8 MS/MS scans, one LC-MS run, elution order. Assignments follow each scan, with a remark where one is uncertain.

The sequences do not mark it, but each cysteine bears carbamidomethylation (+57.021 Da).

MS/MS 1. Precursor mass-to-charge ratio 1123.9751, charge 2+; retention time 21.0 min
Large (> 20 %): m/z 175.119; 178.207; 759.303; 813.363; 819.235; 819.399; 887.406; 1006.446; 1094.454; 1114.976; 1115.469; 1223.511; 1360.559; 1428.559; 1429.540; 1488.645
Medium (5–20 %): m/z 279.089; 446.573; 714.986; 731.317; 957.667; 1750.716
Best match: CN[-17.0265]LGHGHKHECDQGHGHQR
Estimated confidence: 0.35
Competing matches: none close
Neutral mass: 2245.936 Da
Identified fragments:
ion	m/z
y(1)	175.119
b(7)	759.303
y(13)++	813.363
y(7)	819.399
b(8)	887.406
b(9)-H2O	1006.446
y(9)	1094.454
parent-H2O++	1114.976
parent-NH3++	1115.469
y(10)	1223.511
y(11)	1360.559
b(12)	1428.559
y(12)	1488.645
b(15)	1750.716

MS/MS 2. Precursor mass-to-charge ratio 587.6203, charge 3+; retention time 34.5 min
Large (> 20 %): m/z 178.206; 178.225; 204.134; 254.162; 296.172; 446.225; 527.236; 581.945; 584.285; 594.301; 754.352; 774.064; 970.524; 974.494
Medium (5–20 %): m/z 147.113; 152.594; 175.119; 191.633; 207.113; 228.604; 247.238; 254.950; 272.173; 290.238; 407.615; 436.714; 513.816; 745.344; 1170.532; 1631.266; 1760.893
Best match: PRPQDFENGEYRPR
Estimated confidence: 0.90
Competing matches: none close
Mods: none; Precursor mass error: +0.0 ppm; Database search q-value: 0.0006; Neutral mass: 1759.839 Da
Identified fragments:
ion	m/z
y(1)	175.119
b(2)	254.162
y(2)	272.173
y(4)++	296.172
y(7)++	446.225
parent-NH3+++	581.945
y(9)++	584.285
b(5)	594.301
b(12)++	745.344
y(12)++	754.352
b(10)	1170.532

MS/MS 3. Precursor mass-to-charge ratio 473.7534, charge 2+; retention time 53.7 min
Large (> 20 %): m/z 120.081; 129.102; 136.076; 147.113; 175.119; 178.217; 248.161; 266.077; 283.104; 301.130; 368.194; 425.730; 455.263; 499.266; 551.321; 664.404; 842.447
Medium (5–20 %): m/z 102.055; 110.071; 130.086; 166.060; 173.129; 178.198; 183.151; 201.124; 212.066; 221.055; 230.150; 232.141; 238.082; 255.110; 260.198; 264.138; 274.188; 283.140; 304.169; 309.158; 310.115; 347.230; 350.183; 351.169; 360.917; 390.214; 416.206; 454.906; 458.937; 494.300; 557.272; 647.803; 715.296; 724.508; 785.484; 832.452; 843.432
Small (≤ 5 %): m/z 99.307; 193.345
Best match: NN[-17.0265]ALGFVTK
Estimated confidence: 0.40
Competing matches: N[-17.0265]NALGFVTK (0.30)
Neutral mass: 945.492 Da
Identified fragments (top candidate):
ion	m/z
imm F	120.081
y(1)-H2O	129.102
y(1)-NH3	130.086
y(1)	147.113
b(2)	212.066
y(2)-H2O	230.150
y(2)	248.161
a(3)	255.110
b(3)-NH3	266.077
b(3)	283.104
GFV internal	304.169
y(3)	347.230
y(4)	494.300
y(5)	551.321
y(6)	664.404
y(8)	832.452

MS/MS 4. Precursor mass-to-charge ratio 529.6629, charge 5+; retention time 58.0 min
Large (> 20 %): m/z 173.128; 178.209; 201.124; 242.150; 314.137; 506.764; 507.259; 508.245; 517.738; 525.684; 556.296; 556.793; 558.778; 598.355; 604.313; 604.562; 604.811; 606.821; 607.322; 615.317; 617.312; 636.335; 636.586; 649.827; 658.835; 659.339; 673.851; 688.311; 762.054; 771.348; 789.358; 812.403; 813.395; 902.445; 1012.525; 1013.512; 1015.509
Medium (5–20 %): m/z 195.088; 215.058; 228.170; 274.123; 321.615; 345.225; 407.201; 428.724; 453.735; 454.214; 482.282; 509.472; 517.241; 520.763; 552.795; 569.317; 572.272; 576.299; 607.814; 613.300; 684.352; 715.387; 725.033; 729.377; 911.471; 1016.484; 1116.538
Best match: QSNNKYAASSYLSLTSDQWKSHK with an M+1 precursor
Estimated confidence: 0.85
Competing matches: none close
Mods: none; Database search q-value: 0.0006; Neutral mass: 2643.278 Da (M+1 peak)
Identified fragments:
ion	m/z
y(8)++	508.245
b(10)-H2O++	517.241
b(10)-NH3++	517.738
y(9)++	558.778
b(5)	572.272
y(16)+++	613.300
y(10)++	615.317
y(11)-H2O++	649.827
y(11)++	658.835
y(11)++ M+1	659.339
y(12)++	715.387
b(7)-NH3	789.358
y(8)	1015.509
y(9)	1116.538

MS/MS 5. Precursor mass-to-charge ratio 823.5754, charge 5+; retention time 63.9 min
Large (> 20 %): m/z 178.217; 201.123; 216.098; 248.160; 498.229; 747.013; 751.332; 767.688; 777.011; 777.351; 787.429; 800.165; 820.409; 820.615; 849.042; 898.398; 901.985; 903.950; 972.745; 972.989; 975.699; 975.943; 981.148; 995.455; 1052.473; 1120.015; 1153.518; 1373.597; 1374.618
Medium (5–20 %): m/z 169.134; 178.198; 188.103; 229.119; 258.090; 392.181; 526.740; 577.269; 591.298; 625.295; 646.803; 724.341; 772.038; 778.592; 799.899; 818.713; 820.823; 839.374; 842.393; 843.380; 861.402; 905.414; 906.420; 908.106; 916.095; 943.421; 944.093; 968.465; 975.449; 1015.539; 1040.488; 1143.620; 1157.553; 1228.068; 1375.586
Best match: TNPCLHGGRCLEVEGHRLCHCPVGYTGPFCDLDTK with an M+1 precursor
Estimated confidence: 0.90
Competing matches: none close
Mods: only the fixed ones; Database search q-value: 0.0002; Neutral mass: 4112.841 Da (M+1 peak)
Identified fragments:
ion	m/z
a(2)	188.103
b(2)	216.098
y(2)	248.160
y(8)++	498.229
y(9)++	526.740
y(10)++	577.269
y(5)	591.298
y(6)	751.332
y(7)	898.398
b(9)-H2O	975.449
y(8)	995.455
y(9)	1052.473
b(10)	1153.518
y(12)	1373.597

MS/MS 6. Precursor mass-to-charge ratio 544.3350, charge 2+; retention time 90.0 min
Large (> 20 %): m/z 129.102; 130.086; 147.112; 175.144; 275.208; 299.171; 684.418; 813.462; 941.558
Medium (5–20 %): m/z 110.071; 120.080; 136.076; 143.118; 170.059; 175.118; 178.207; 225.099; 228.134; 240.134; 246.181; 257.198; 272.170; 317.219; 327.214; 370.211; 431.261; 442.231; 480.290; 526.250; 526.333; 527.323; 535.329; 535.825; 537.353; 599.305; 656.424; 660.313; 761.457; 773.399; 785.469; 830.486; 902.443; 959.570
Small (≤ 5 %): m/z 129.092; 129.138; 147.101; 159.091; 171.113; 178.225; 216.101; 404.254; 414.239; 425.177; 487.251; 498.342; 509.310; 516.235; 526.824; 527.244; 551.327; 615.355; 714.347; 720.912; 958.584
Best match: GLRPLFEKK
Estimated confidence: 0.99
Competing matches: none close
Mods: none; Precursor mass error: +0.4 ppm; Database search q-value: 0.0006; Neutral mass: 1086.655 Da
Identified fragments:
ion	m/z
imm F	120.080
y(1)-H2O	129.102
y(1)-NH3	130.086
a(2)	143.118
y(1)	147.112
b(2)	171.113
y(2)-H2O	257.198
y(2)	275.208
b(3)	327.214
y(3)	404.254
parent-H2O++	535.329
parent-NH3++	535.825
b(5)	537.353
y(4)	551.327
PLFEK internal	615.355
a(6)	656.424
b(6)	684.418
y(6)	761.457
a(7)	785.469
b(7)	813.462
b(8)	941.558

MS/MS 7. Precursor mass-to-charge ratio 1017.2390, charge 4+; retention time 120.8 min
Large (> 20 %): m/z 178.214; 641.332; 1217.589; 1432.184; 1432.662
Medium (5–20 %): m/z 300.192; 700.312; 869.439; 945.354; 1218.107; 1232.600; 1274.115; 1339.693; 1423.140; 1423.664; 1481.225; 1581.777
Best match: VSNGAGTMSVSLVADENPFAQGALKSEDCFILDHGKDGK with an M+1 precursor
Estimated confidence: 0.50
Competing matches: none close
Neutral mass: 4064.927 Da (M+1 peak)
Identified fragments:
ion	m/z
VSL internal	300.192
y(6)	641.332
b(8)-H2O	700.312
y(8)	869.439
y(23)++	1274.115
y(26)-NH3++	1423.140
y(27)++	1481.225

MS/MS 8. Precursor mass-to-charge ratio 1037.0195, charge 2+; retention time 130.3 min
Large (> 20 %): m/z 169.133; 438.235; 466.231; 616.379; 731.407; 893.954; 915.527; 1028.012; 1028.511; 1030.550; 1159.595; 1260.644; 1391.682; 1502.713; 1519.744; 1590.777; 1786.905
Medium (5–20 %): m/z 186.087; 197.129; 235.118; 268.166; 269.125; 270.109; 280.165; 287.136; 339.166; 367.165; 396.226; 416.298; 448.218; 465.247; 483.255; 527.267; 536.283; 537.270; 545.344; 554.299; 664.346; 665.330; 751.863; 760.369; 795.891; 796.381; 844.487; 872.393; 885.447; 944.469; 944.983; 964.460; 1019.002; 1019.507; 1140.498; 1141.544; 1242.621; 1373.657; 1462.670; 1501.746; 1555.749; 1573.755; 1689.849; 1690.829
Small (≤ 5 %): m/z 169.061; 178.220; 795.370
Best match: QGTPVAQMTEDAIDAERLK
Estimated confidence: 0.99
Competing matches: none close
Mods: none; Precursor mass error: +1.7 ppm; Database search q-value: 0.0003; Neutral mass: 2072.024 Da
Identified fragments:
ion	m/z
b(2)-NH3	169.061
PV-CO internal	169.133
b(2)	186.087
PV internal	197.129
PVA internal	268.166
b(3)-H2O	269.125
b(3)-NH3	270.109
b(3)	287.136
b(4)-NH3	367.165
PVAQ internal	396.226
y(3)	416.298
b(5)-H2O	465.247
b(5)-NH3	466.231
b(5)	483.255
PVAQM internal	527.267
b(6)-H2O	536.283
b(6)-NH3	537.270
y(4)	545.344
b(6)	554.299
y(5)	616.379
b(7)-H2O	664.346
b(7)-NH3	665.330
y(6)	731.407
y(13)-NH3++	751.863
y(13)++	760.369
y(14)++	795.891
y(7)	844.487
y(16)-NH3++	885.447
y(16)++	893.954
y(8)	915.527
y(17)++	944.469
parent-H2O++	1028.012
parent-NH3++	1028.511
y(9)	1030.550
b(11)-H2O	1140.498
y(10)	1159.595
y(11)-H2O	1242.621
y(11)	1260.644
y(12)-H2O	1373.657
y(12)	1391.682
y(13)-H2O	1501.746
y(13)-NH3	1502.713
y(13)	1519.744
y(14)-NH3	1573.755
y(14)	1590.777
y(15)	1689.849
y(16)	1786.905

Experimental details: Taxonomy: Macaca mulatta. Sample conditions: material: depleted plasma; health: cortical injury of primary motor cortex; time: 14 days after injury (before second infusion). Proteolysis was carried out with trypsin. Acquisition details: instrument Orbitrap Fusion Lumos, fragmentation HCD.